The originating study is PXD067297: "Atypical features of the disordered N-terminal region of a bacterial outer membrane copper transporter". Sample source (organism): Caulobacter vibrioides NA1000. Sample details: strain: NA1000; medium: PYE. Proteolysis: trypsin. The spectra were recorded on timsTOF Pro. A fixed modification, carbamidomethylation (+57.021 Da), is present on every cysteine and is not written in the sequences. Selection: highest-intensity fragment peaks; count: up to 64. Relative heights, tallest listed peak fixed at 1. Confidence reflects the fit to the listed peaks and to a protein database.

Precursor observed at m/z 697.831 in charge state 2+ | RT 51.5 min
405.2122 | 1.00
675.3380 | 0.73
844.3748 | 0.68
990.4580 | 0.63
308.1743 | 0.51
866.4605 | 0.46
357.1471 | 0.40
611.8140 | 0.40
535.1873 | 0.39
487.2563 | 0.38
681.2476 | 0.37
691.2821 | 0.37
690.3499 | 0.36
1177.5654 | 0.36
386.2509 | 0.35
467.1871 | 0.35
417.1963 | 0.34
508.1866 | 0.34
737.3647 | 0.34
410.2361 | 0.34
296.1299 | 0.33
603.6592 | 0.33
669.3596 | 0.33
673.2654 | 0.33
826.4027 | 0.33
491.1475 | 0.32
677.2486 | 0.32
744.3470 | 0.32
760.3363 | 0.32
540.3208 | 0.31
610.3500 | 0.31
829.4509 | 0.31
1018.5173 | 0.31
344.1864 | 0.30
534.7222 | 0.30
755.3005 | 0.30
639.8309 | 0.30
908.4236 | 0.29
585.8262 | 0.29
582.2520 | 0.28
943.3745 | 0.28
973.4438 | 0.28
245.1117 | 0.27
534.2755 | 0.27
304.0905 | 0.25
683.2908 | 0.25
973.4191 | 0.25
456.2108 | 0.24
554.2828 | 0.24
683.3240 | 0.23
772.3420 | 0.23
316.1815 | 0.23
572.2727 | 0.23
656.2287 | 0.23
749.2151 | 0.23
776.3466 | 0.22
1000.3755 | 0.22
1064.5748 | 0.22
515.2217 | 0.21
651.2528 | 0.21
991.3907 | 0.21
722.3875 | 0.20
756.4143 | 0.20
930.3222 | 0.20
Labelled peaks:
405.21,y4
722.39,y7
357.15,b3
673.27,b6
772.34,b7
990.46,b9
755.30,b7-NH3
973.42,b9-NH3
744.35,a7
Peptide: NNQGQMVAFPAFA 0.50
Precursor neutral mass: 1393.647 Da